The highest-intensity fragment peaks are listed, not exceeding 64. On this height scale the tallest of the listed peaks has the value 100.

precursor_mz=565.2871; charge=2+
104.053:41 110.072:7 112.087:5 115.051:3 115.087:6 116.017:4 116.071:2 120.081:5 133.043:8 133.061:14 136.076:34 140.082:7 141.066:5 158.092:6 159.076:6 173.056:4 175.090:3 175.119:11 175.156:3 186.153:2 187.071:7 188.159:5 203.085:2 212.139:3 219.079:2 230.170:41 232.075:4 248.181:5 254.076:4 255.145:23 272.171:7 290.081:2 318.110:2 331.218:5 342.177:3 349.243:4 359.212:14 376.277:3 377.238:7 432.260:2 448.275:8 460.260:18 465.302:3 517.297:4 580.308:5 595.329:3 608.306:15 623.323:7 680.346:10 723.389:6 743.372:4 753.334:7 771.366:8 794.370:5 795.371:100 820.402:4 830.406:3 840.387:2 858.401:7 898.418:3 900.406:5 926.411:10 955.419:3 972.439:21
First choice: (tmt)-FAC(cam)YSPR
Posterior probability: 99%
Modifications: a TMT 6/10/11-plex tag on the N-terminus and carbamidomethylation on C3
Theoretical neutral mass: 1128.5589 Da
Mass error: +0.7 ppm
Share of listed intensity explained: 37%
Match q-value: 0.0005
Neutral mass: 1128.560 Da
Order taken from the database: none
Fragment assignments: 230.17 = tag ion | 136.08 = Y immonium | 255.15 = y2-NH3+ | 608.31 = b3+ | 175.12 = y1+ | 448.28 = b2+ | 133.04 = C(cam) immonium | 771.37 = b4+ | 377.24 = b1+ | 858.40 = b5+ | 272.17 = y2+ | 753.33 = y6+ | 158.09 = y1-NH3+ | 112.09 = R-NH3 immonium | 120.08 = F immonium | 580.31 = a3+ | 743.37 = a4+ | 349.24 = a1+ | 830.41 = a5+ | 342.18 = y3-NH3+ | 840.39 = b5-H2O+

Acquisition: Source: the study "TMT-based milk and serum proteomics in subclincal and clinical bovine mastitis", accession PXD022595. The biological material was derived from Bos taurus. Recorded for this sample: material: serum. Digestion of the proteins employed trypsin. Instrument | Q Exactive.